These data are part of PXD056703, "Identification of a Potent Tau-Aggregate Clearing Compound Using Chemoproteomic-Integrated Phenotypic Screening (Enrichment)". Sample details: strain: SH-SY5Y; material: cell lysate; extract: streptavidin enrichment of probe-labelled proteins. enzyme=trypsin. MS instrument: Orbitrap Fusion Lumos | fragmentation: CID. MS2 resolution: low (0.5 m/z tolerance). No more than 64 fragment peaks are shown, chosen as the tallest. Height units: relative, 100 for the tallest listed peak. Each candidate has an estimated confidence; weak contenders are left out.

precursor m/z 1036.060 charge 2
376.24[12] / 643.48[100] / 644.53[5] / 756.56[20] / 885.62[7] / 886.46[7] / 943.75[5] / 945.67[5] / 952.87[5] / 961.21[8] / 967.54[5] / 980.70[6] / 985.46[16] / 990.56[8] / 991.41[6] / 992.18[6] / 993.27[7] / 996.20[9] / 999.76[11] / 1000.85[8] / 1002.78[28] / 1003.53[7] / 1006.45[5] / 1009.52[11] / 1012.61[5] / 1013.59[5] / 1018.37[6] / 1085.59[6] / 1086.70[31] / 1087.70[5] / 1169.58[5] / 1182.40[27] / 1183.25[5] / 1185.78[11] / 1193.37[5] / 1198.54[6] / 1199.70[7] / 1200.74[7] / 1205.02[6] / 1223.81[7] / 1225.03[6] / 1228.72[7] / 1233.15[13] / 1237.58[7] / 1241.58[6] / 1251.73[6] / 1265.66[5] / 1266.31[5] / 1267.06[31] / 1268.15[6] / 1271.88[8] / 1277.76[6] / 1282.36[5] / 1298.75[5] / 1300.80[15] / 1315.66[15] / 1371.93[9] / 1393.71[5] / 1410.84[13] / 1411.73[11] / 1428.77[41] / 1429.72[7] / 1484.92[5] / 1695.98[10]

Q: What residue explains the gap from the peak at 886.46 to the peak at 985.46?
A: Gap: 99.00 | Match: valine (V) | Residue mass: 99.07

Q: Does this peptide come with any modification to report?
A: Yes. Modification entry: a TMT 6/10/11-plex tag on K18.

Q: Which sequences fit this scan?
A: SEGALELADVSNELPGLK[TMT6plex] (99%)

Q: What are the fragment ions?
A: y1 376.24, y4 643.48, y4 isotope 644.53, y5 756.56, y6 885.62, b9 886.46, b10-H2O 967.54, b10 985.46, y7 999.76, y7 isotope 1000.85, y8 1086.70, y8 isotope 1087.70, b12-NH3 1169.58, y9 1185.78, b13-NH3 1298.75, y10 1300.80, b13 1315.66, y11 1371.93, b14-H2O 1410.84, b14 1428.77, b14 isotope 1429.72, y12 1484.92, b17 1695.98

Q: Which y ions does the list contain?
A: y1, y4, y5, y6, y7, y8, y9, y10, y11 and y12.